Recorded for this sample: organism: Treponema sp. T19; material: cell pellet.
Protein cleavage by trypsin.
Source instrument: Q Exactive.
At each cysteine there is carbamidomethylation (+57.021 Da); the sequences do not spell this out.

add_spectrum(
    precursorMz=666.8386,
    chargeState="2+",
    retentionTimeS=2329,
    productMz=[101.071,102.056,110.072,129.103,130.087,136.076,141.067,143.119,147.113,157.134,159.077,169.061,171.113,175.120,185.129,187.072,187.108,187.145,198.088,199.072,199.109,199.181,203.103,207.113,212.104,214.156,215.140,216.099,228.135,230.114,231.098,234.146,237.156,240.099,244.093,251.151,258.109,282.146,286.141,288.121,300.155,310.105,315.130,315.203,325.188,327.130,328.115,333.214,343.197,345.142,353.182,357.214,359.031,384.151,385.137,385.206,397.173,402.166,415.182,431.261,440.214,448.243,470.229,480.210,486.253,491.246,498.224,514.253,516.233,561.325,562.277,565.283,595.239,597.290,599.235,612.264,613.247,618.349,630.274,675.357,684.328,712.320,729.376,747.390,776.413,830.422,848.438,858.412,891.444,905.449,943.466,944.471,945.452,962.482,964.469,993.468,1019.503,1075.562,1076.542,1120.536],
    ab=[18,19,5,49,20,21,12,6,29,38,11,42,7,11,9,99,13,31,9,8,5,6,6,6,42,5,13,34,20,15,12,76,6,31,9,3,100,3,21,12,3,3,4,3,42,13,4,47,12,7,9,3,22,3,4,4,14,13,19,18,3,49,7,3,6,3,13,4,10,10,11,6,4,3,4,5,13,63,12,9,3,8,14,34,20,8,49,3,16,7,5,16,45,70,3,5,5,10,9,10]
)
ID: no peptide assigned
Precursor neutral mass: 1331.663 Da